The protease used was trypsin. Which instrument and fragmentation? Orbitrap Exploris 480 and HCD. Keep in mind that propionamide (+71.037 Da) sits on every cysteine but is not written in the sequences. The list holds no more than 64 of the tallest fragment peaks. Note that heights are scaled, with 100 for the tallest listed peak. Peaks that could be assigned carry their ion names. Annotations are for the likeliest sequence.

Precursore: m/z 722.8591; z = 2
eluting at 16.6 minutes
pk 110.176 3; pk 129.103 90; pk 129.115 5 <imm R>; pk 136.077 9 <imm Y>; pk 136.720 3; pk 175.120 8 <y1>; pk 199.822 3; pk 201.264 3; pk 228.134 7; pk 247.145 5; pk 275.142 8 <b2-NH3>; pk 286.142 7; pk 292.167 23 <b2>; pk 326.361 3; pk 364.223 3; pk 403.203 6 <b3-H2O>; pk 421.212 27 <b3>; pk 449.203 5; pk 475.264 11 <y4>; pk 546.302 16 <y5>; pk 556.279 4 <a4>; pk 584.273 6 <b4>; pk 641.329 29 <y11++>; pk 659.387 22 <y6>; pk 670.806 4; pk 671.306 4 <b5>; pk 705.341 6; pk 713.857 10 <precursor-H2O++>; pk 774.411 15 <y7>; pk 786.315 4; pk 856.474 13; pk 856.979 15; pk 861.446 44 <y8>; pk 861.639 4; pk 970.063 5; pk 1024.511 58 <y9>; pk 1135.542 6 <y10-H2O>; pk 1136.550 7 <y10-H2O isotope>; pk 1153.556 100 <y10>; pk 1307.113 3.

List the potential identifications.
1. YKEYSDLAAQTR | 99%

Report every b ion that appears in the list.
b2, b3, b4 and b5.

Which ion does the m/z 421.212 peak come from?
m/z 421.212 is b3: the first 3 residues (YKE), charge 1+.

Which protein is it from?
Uncharacterized protein YPO0396 (SAMN02745219_02383, A0A1M6INZ1, Desulfofundulus thermosubterraneus), residues 228 to 239.